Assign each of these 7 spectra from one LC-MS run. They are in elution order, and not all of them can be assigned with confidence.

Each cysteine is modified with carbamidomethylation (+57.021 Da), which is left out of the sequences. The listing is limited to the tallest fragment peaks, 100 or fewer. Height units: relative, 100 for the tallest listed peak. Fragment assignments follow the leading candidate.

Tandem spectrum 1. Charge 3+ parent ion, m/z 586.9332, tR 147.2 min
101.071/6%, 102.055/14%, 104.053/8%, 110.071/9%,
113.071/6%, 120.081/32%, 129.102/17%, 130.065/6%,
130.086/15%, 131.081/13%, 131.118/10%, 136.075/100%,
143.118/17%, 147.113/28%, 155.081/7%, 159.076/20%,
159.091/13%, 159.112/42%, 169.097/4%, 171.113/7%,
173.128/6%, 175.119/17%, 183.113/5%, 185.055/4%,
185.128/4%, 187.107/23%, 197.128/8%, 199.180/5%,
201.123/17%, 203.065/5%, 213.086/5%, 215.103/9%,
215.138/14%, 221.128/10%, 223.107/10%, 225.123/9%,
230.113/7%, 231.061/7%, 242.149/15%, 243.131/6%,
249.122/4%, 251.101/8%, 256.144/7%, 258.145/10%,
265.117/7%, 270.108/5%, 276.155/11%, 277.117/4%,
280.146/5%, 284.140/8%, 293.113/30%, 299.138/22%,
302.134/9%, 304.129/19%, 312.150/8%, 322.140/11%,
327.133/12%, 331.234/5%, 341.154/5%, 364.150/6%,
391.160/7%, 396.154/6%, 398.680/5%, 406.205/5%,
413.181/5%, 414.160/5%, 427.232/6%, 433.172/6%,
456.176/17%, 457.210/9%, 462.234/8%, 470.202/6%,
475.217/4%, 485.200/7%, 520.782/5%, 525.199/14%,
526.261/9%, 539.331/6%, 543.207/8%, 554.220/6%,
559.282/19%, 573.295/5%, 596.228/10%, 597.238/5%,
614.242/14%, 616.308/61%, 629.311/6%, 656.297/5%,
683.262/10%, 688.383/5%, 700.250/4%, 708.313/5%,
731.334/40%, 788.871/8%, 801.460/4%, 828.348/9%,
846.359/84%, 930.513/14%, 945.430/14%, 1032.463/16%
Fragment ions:
mz,ion
147.11,y_1 +K
276.16,y_2 +E
462.23,y_3 +W
559.28,y_4 +P
280.15,y_4^2
616.31,y_5 +G
731.33,y_6 +D
846.36,y_7 +D
945.43,y_8 +V
1032.46,y_9 +S
159.08,b_2 +AS
322.14,b_3 +Y
485.20,b_4 +Y
614.24,b_5 +E
129.10,y_1-H2O
130.09,y_1-NH3
258.15,y_2-H2O
223.11,y_3-NH3^2
828.35,y_7-H2O
304.13,b_3-H2O
596.23,b_5-H2O
131.08,a_2
457.21,a_4
155.08,GP internal
159.11,SV-CO internal
169.10,SV-H2O internal
173.13,IS-CO internal
183.11,IS-H2O internal
187.11,SV internal
201.12,IS internal
203.07,DD-CO internal
215.10,VD internal
215.14,EI-CO internal
225.12,EI-H2O internal
231.06,DD internal
243.13,EI internal
251.10,SY internal
256.14,PW-CO internal
265.12,YE-CO internal
270.11,DGP internal
284.14,PW internal
293.11,YE internal
299.14,YY-CO internal
302.13,SVD internal
327.13,YY internal
413.18,PWE internal
456.18,YYE internal
470.20,GPWE internal
543.21,SYYE internal
102.06,immonium E
136.08,immonium Y
159.09,immonium W
Leading candidate: ASYYEISVDDGPWEK
Confidence: secure, 99%
Mods: none | Chemical formula: C80H111N17O28 | Organism: Homo sapiens | Order taken from the database: A1-S2

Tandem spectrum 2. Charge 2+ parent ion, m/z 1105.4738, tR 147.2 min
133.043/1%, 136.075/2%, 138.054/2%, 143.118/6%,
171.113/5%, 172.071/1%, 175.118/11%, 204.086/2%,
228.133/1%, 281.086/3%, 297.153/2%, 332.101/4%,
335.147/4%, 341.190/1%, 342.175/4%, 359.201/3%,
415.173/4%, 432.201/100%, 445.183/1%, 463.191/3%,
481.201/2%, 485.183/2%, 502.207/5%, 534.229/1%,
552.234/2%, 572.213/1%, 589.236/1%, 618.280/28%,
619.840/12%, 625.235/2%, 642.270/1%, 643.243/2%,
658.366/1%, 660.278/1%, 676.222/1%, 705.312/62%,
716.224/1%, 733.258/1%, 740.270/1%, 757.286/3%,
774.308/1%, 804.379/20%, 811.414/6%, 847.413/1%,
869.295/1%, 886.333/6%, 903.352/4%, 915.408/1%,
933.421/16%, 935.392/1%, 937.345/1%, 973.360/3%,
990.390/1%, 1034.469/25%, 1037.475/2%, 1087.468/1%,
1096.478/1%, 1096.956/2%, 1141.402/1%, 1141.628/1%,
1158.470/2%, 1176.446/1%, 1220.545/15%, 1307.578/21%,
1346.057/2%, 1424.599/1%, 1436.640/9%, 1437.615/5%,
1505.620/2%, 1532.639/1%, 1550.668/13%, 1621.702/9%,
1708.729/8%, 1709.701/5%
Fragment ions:
mz,ion
175.12,y_1 +R
335.15,y_2 +C
432.20,y_3 +P
618.28,y_4 +W
705.31,y_5 +S
804.38,y_6 +V
933.42,y_7 +E
1034.47,y_8 +T
1220.55,y_9 +W
1307.58,y_10 +S
1550.67,y_12 +NE
1621.70,y_13 +A
1708.73,y_14 +S
171.11,b_2 +GL
228.13,b_3 +G
342.18,b_4 +N
502.21,b_5 +C
589.24,b_6 +S
660.28,b_7 +A
774.31,b_8 +N
903.35,b_9 +E
990.39,b_10 +S
1505.62,b_14
415.17,y_3-NH3
915.41,y_7-H2O
1532.64,y_12-H2O
485.18,b_5-NH3
572.21,b_6-NH3
642.27,b_7-H2O
643.24,b_7-NH3
757.29,b_8-NH3
886.33,b_9-NH3
973.36,b_10-NH3
1158.47,b_11-H2O
143.12,a_2
1096.96,precursor-NH3^2
172.07,GN internal
332.10,GNC internal
445.18,LGNC internal
133.04,immonium C(cam)
Leading candidate: GLGNCSANESWTEVSWPCR
Confidence: secure, 99%
Mods: only the fixed ones | Chemical formula: C92H136N28O32S2 | Organism: Homo sapiens | Order taken from the database: G1-L2

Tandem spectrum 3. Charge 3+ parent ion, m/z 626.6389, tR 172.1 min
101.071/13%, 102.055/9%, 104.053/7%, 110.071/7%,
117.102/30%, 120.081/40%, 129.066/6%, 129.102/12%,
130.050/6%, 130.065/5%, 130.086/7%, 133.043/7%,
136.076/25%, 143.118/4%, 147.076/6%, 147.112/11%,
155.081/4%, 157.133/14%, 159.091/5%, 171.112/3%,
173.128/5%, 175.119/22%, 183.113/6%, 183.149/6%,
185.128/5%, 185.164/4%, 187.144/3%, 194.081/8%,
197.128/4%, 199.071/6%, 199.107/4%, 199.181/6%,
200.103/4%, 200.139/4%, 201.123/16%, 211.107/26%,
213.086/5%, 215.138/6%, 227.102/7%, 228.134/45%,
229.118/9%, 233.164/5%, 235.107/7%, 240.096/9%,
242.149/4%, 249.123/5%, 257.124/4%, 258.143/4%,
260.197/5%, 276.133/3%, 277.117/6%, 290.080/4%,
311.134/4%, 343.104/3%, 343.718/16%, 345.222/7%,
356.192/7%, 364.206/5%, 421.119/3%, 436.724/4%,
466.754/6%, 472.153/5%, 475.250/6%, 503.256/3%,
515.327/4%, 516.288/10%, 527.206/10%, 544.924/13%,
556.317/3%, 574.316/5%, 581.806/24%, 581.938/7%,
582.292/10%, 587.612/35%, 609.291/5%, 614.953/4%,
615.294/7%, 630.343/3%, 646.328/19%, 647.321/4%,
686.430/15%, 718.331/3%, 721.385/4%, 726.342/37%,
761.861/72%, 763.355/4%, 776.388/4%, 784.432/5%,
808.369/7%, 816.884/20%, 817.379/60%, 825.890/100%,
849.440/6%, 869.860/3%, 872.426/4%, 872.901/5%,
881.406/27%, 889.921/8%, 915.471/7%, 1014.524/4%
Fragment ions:
mz,ion
175.12,y_1 +R
686.43,y_5
343.72,y_5^2
466.75,y_7^2 +MD
516.29,y_8^2 +V
581.81,y_9^2 +M
646.33,y_10^2 +E
726.34,y_11^2 +C
761.86,y_12^2 +A
825.89,y_13^2 +Q
889.92,y_14^2 +Q
228.13,b_2 +VQ
356.19,b_3 +Q
556.32,y_4-NH3
784.43,y_6-NH3
915.47,y_7-NH3
816.88,y_13-H2O^2
817.38,y_13-NH3^2
881.41,y_14-NH3^2
211.11,b_2-NH3
200.14,a_2
200.10,QA internal
201.12,DI-CO internal
229.12,DI internal
257.12,QQ internal
290.08,CE internal
421.12,CEM internal
101.07,immonium Q
102.06,immonium E
104.05,immonium M
133.04,immonium C(cam)
Leading candidate: VQQACEMVMDILRER
Confidence: secure, 99%
Mods: only the fixed ones | Chemical formula: C76H132N24O25S3 | Organism: Homo sapiens | Order taken from the database: M9-D10, I11-E14

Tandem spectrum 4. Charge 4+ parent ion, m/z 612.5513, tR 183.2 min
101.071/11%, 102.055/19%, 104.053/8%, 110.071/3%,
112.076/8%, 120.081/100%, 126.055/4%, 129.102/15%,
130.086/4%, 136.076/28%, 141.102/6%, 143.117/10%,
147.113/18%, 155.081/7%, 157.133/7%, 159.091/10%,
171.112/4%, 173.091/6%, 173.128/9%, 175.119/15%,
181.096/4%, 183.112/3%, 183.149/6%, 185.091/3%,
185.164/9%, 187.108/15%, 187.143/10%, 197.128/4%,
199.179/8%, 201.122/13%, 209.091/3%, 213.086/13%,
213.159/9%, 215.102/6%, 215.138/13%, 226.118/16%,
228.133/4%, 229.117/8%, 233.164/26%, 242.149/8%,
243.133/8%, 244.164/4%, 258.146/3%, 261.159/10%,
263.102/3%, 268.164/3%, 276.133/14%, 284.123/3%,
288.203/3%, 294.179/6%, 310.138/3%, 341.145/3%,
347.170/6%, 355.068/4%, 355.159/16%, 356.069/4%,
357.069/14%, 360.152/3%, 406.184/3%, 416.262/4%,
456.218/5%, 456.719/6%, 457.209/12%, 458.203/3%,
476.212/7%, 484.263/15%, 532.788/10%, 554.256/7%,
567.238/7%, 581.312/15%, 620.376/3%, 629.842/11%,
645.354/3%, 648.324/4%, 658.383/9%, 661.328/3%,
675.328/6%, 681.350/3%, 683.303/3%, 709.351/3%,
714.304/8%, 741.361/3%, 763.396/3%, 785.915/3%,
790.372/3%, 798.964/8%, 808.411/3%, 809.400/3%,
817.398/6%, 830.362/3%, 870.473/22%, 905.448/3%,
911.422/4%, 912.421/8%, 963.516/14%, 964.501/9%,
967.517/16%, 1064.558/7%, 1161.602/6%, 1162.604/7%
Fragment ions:
mz,ion
175.12,y_1 +R
288.20,y_2 +L
416.26,y_3 +Q
658.38,y_5 +LE
870.47,y_7 +PD
967.52,y_8 +P
484.26,y_8^2
1064.56,y_9 +P
532.79,y_9^2
581.31,y_10^2 +P
629.84,y_11^2 +P
476.21,b_4
830.36,b_7 +PQE
458.20,b_4-H2O
683.30,b_6-H2O
102.06,a_1
173.09,a_2
310.14,PPD internal
347.17,AFQ internal
355.16,PQE internal
360.15,PDF internal
457.21,PDFP internal
554.26,PDFPP internal
567.24,PQEPD internal
714.30,PQEPDF internal
101.07,immonium Q
120.08,immonium F
Leading candidate: EAFQPQEPDFPPPPPDLEQLR
Confidence: secure, 99%
Mods: none | Chemical formula: C112H163N27O35 | Organism: Homo sapiens | Order taken from the database: E1-Q4, P5-E7, P8-F10, P15-D16, L17-E18

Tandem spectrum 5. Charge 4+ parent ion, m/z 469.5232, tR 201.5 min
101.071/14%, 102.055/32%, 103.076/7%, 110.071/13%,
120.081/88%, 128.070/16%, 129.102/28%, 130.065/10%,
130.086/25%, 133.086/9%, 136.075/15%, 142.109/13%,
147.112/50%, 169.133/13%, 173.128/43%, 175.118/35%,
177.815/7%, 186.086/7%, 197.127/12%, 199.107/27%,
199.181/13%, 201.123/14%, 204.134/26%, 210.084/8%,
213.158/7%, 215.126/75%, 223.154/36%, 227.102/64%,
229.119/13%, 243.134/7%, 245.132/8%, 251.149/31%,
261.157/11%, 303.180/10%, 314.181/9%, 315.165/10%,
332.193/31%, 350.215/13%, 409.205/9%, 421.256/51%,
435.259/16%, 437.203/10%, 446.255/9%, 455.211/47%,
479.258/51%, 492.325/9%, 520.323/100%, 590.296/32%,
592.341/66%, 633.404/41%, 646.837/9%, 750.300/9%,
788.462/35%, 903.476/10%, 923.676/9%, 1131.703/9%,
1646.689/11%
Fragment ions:
mz,ion
147.11,y_1 +K
204.13,y_2 +G
332.19,y_3 +Q
479.26,y_4 +F
592.34,y_5 +L
788.46,y_7 +PV
903.48,y_8 +D
435.26,y_16^4
251.15,b_2 +HI
350.22,b_3 +V
421.26,b_4 +A
520.32,b_5 +V
633.40,b_6 +L
129.10,y_1-H2O
130.09,y_1-NH3
314.18,y_3-H2O
315.17,y_3-NH3
223.15,a_2
492.33,a_5
169.13,PV-CO internal
186.09,QG internal
197.13,PV internal
199.11,PE-CO internal
201.12,ID-CO internal
213.16,IV internal
227.10,PE internal
229.12,ID internal
243.13,EI internal
261.16,LF internal
455.21,PEID internal
101.07,immonium Q
102.06,immonium E
110.07,immonium H
120.08,immonium F
Leading candidate: HIVAVLPEIDPVLFQGK
Confidence: secure, 99%
Mods: none | Chemical formula: C89H143N21O23 | Organism: Homo sapiens | Order taken from the database: P7-I9, P11-V12

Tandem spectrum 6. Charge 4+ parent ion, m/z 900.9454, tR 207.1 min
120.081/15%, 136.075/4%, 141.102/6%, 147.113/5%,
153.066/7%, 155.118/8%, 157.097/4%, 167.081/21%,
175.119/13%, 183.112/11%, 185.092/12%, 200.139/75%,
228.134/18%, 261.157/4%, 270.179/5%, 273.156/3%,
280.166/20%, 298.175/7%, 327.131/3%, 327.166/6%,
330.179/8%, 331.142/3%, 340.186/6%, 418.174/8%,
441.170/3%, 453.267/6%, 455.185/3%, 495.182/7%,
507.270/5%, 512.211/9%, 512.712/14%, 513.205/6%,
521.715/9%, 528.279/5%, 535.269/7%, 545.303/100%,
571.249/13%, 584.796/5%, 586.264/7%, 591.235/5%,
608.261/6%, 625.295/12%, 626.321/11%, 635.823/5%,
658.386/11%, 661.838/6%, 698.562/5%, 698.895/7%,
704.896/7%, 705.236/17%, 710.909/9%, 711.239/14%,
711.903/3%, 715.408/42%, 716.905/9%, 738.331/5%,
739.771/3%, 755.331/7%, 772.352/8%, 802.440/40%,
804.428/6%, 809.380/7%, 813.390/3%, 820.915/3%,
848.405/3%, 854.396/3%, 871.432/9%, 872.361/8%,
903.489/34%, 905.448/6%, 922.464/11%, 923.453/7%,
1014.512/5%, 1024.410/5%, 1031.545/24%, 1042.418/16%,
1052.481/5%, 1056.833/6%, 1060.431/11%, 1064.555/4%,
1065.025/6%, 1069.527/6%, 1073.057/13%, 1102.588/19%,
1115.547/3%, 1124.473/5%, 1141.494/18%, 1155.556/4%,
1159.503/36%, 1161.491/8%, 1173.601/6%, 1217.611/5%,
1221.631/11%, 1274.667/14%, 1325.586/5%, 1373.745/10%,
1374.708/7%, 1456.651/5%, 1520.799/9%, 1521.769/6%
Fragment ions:
mz,ion
175.12,y_1 +R
545.30,y_5
273.16,y_5^2
658.39,y_6 +L
715.41,y_7 +G
802.44,y_8 +S
903.49,y_9 +T
1031.55,y_10 +Q
1102.59,y_11 +A
1274.67,y_13 +TA
1373.75,y_14 +V
1520.80,y_15 +F
1073.06,y_21^2
1221.63,y_24^2 +PSL
331.14,b_3 +LGC
418.17,b_4 +S
586.26,b_6 +PA
872.36,b_9 +N[Deamidated]GN
1060.43,b_11 +ST
1159.50,b_12 +V
1456.65,b_15 +PSL
528.28,y_5-NH3
1014.51,y_10-NH3
507.27,y_10-H2O^2
1042.42,b_11-H2O
1141.49,b_12-H2O
1325.59,b_14-H2O
157.10,SP-CO internal
167.08,SP-H2O internal
185.09,SP internal
261.16,LF internal
280.17,TVP-H2O internal
298.18,TVP internal
327.13,PDN internal
441.17,PDNN internal
455.19,PAN[Deamidated]GN internal
512.21,PDNNA internal
625.30,PDNNAL internal
120.08,immonium F
Leading candidate: LGCSPAN[Deamidated]GNSTVPSLPDNNALFVTAAQTSGLPSSVR
Confidence: favoured, 80%
Next best: LGCSPANGN[Deamidated]STVPSLPDNNALFVTAAQTSGLPSSVR - outside chance, 20%
The site of the modification is ambiguous.

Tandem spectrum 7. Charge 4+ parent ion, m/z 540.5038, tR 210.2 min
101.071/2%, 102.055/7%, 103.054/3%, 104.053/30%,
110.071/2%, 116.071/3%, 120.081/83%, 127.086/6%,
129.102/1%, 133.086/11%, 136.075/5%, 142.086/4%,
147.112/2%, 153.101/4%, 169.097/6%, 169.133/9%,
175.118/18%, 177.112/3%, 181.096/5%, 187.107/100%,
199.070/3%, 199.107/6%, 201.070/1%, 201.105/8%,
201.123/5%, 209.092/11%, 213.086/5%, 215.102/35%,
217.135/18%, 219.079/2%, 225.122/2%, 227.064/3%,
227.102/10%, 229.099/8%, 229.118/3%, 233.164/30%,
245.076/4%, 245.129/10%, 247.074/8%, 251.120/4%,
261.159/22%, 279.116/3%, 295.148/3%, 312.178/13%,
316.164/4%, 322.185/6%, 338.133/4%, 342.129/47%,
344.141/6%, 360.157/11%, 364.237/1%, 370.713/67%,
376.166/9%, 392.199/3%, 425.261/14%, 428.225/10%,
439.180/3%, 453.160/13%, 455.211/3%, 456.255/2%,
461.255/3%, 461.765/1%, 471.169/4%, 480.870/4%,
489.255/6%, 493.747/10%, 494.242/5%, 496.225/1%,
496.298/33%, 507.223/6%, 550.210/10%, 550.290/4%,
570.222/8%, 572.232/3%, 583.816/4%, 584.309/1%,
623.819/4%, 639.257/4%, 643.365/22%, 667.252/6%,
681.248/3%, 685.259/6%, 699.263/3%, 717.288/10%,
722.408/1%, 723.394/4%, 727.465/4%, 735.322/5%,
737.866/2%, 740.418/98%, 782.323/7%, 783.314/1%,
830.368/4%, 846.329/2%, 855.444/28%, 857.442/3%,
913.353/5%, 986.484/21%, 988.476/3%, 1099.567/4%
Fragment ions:
mz,ion
175.12,y_1 +R
312.18,y_2 +H
425.26,y_3 +I
496.30,y_4 +A
643.37,y_5 +F
322.19,y_5^2
740.42,y_6 +P
370.71,y_6^2
855.44,y_7 +D
428.23,y_7^2
986.48,y_8 +M
493.75,y_8^2
1099.57,y_9 +L
550.29,y_9^2
623.82,y_10^2 +F
737.87,y_12^2 +PM
215.10,b_2 +DV
344.14,b_3 +E
685.26,b_6 +PED
782.32,b_7 +P
913.35,b_8 +M
295.15,y_2-NH3
723.39,y_6-NH3
667.25,b_6-H2O
187.11,a_2
199.11,EP-CO internal
201.11,PM-CO internal
201.12,VE-CO internal
209.09,EP-H2O internal
213.09,DP internal
217.14,LM-CO internal
219.08,MD-CO internal
227.06,ED-H2O internal
227.10,EP internal
229.10,PM internal
229.12,VE internal
233.16,FL-CO internal
245.08,ED internal
245.13,LM internal
247.07,MD internal
251.12,MF-CO internal
261.16,FL internal
279.12,MF internal
316.16,PFA internal
342.13,PED internal
360.16,LMD internal
376.17,PMF internal
392.20,MFL internal
439.18,PEDP internal
455.21,VEPE internal
471.17,EPED internal
489.26,PMFL internal
507.22,FLMD internal
570.22,PEDPM internal
717.29,PEDPMF internal
735.32,PMFLMD internal
102.06,immonium E
104.05,immonium M
110.07,immonium H
120.08,immonium F
Leading candidate: DVEPEDPMFLMDPFAIHR
Confidence: secure, 99%
Mods: none | Chemical formula: C97H143N23O29S2 | Organism: Homo sapiens | Order taken from the database: D1-V2, P4-D6

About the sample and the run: Sample from Homo sapiens. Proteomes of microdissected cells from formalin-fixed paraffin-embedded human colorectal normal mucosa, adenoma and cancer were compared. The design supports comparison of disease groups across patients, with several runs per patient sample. The sample: material: colorectal tissue, microdissected cells (FFPE); clinical group: adenoma. Proteolytic enzyme: trypsin. Fragmentation technique: HCD.